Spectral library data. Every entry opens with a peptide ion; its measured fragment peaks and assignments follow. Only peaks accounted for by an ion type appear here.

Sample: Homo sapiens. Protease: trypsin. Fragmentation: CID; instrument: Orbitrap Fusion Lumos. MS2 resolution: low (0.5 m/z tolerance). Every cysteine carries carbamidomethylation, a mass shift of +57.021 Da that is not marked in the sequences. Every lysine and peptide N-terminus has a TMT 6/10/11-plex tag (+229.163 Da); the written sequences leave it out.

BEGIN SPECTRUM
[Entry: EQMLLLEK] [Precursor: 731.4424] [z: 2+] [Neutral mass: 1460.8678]
| Product m/z | I (%) | label |
| ----- | ----- | ----- |
| 618.36 | 100 | y3 |
| 844.52 | 79 | y5 |
| 376.23 | 57 | y1 |
| 722.59 | 55 | precursor-H2O(2+) |
| 1086.61 | 45 | b7 |
| 505.30 | 38 | y2 |
| 957.54 | 32 | b6 |
| 487.28 | 26 | b2 |
| 713.35 | 25 | b4-H2O |
| 1103.64 | 23 | y7 |
| 703.36 | 23 | a4 |
| 359.16 | 20 | b1 |
| 975.56 | 20 | y6 |
| 714.26 | 14 | b4-H2O+i |
| 590.34 | 12 | a3 |
| 331.19 | 9 | a1 |
| 619.32 | 8 | y3+i |
END SPECTRUM
Assignment confidence: 0.98

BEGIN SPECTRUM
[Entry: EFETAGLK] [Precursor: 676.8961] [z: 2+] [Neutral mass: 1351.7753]
| Product m/z | I (%) | label |
| ----- | ----- | ----- |
| 718.49 | 100 | y5 |
| 994.58 | 98 | y7 |
| 635.37 | 94 | b3 |
| 546.37 | 72 | y3 |
| 376.30 | 69 | y1 |
| 667.92 | 64 | precursor-H2O(2+) |
| 359.22 | 58 | b1 |
| 617.45 | 55 | y4 |
| 977.53 | 55 | b7 |
| 847.47 | 47 | y6 |
| 807.45 | 43 | b5 |
| 736.37 | 41 | b4 |
| 864.41 | 41 | b6 |
| 506.31 | 35 | b2 |
| 331.23 | 24 | a1 |
| 489.38 | 22 | y2 |
| 995.52 | 19 | y7+i |
| 607.35 | 16 | a3 |
| 949.48 | 13 | a7 |
| 478.30 | 11 | a2 |
| 789.43 | 10 | b5-H2O |
| 829.50 | 9 | y6-H2O |
| 779.49 | 7 | a5 |
| 708.34 | 6 | a4 |
| 700.51 | 5 | y5-H2O |
| 976.59 | 4 | y7-H2O |
END SPECTRUM
Assignment confidence: 0.99